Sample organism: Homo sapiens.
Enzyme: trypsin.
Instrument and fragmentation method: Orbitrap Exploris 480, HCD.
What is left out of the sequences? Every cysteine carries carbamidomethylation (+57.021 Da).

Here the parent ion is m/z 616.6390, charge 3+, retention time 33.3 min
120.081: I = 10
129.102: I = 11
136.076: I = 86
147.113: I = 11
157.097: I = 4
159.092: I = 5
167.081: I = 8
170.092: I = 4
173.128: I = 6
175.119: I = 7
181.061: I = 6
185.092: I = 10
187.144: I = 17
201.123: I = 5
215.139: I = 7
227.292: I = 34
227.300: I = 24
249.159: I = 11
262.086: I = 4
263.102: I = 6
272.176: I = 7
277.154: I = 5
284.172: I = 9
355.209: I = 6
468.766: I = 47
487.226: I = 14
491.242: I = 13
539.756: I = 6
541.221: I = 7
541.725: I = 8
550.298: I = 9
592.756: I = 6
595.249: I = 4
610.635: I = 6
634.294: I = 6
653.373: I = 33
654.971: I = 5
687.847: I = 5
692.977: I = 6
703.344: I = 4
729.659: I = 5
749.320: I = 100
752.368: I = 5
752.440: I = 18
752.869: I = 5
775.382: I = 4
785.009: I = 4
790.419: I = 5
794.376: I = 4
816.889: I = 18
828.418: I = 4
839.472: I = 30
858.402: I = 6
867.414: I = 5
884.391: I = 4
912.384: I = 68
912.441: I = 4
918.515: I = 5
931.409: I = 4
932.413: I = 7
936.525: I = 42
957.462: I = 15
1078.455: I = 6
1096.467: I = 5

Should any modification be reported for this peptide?
No, none to report.

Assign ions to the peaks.
y1 147.113
y2 284.172
y3 355.209
y6 653.373
y7 752.440
y8 839.472
y9 936.525
y9^2 468.766
y10^2 550.298
b4 487.226
b5 634.294
b6 749.320
b7 912.384
b9 1096.467
y1-H2O 129.102
y9-H2O 918.515
y14-NH3^2 794.376
b9-H2O 1078.455
a7 884.391
parent-H2O^3 610.635
int VG 157.097
int PS-H2O 167.081
int PS 185.092
int FD 263.102
imm(F) 120.081
imm(Y) 136.076

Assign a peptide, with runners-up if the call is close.
RSNEFDYPSVGQLAHK [confident]